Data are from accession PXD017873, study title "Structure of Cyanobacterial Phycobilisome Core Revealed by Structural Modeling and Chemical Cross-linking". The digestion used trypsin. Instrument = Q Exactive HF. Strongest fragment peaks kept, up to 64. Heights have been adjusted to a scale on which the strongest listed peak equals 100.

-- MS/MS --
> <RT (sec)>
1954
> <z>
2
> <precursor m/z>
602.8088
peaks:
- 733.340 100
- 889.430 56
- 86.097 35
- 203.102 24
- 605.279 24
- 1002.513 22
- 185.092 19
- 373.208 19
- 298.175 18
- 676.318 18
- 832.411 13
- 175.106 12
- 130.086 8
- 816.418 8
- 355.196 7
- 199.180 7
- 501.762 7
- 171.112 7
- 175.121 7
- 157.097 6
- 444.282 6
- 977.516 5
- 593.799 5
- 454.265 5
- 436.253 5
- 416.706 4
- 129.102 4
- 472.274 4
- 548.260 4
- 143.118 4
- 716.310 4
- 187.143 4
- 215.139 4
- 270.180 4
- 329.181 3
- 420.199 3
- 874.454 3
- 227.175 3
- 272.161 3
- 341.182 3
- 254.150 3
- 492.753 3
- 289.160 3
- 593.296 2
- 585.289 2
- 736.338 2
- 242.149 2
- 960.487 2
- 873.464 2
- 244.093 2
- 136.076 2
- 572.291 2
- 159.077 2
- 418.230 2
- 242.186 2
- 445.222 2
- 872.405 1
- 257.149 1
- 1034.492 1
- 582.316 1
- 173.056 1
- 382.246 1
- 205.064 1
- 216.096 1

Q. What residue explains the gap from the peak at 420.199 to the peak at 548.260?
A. Observed difference: 128.061. Matching residue: glutamine (Q). Residue mass: 128.059.

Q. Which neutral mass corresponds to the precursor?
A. That works out to 1203.603 Da: (m/z − 1.00728) × 2.

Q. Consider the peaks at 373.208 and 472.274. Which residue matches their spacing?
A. The gap comes to 99.066. The residue that fits is valine (V), residue mass 99.068.

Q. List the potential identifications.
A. TTLGVGAGQMNR
Reliability: secure

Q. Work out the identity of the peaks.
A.
ion	m/z
imm(L/I)	86.097
internal GV-CO	129.102
internal LG-CO	143.118
internal GV	157.097
internal LG	171.112
a2	175.106
y1	175.121
b2-H2O	185.092
internal TL-CO	187.143
b2	203.102
internal TL	215.139
internal TLG-H2O	254.150
internal LGV	270.180
internal TLG	272.161
y2	289.160
b3-H2O	298.175
b4-H2O	355.196
b4	373.208
y8^2+	416.706
y3	420.199
a5	444.282
y9^2+	445.222
b5-H2O	454.265
b5	472.274
y10^2+	501.762
y4	548.260
b7-H2O	582.316
parent-H2O^2+	593.799
y5	605.279
y6	676.318
y7-NH3	716.310
y7	733.340
y8	832.411
y9-NH3	872.405
y9	889.430
y10	1002.513

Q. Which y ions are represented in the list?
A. y1, y2, y3, y4, y5, y6, y7, y8, y9 and y10.

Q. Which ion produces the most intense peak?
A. m/z 733.340 is labelled y7, which refers to the last 7 residues (GAGQMNR), charge 1+.